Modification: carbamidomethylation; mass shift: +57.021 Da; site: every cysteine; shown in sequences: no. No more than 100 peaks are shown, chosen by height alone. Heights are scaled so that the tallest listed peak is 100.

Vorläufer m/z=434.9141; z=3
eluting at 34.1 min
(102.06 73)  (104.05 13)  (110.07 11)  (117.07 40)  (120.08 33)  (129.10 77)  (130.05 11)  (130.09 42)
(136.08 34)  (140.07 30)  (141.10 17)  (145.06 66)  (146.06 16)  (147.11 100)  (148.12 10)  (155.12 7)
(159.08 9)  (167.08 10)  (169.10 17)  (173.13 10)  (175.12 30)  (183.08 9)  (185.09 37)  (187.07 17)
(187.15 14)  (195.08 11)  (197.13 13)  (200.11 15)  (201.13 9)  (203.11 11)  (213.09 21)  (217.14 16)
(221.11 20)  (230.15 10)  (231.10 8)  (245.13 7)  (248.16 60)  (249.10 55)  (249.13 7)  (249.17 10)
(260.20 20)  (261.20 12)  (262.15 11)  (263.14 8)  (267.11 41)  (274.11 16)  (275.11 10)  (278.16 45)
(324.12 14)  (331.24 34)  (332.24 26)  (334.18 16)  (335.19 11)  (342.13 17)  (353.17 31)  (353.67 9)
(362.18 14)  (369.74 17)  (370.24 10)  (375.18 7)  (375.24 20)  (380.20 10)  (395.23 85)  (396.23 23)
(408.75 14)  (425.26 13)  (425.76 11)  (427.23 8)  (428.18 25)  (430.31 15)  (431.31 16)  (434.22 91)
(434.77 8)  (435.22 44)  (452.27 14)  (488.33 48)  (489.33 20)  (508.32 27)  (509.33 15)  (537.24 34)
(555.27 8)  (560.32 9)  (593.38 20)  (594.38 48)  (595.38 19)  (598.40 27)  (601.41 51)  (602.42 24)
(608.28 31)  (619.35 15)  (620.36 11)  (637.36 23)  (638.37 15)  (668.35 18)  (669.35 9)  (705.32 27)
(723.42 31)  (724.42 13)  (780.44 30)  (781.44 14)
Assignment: KVVISAPASGDMK [99%]
PTMs: none | Molecular formula: C56H99N15O18S | Monoisotopic mass: 1301.7013 Da | Error: +14.7 ppm | Matched intensity: 19% | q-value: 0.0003 | Observed mass: 1301.720 Da
Peak assignments: {"104.05": "imm(M)", "129.10": "y1-H2O", "130.09": "y1-NH3", "147.11": "y1", "148.12": "y1+i", "155.12": "b3-H2O^2", "278.16": "y2", "353.17": "y7^2", "353.67": "y7^2+i", "375.18": "y3-H2O", "375.24": "b8-NH3^2", "537.24": "y5", "598.40": "b6", "608.28": "y6"}
Likely co-fragmented peptide: SGEYVALK, charge 2, m/z 433.74; its peaks: b2 145.06, y2 260.20, b3 274.11, y3 331.24, y4 430.31, y5 593.38

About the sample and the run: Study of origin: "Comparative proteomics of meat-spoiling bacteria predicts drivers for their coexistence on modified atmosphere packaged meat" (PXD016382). Proteins were digested with trypsin. The mass spectrometer used was Q Exactive HF-X, with HCD as the fragmentation method.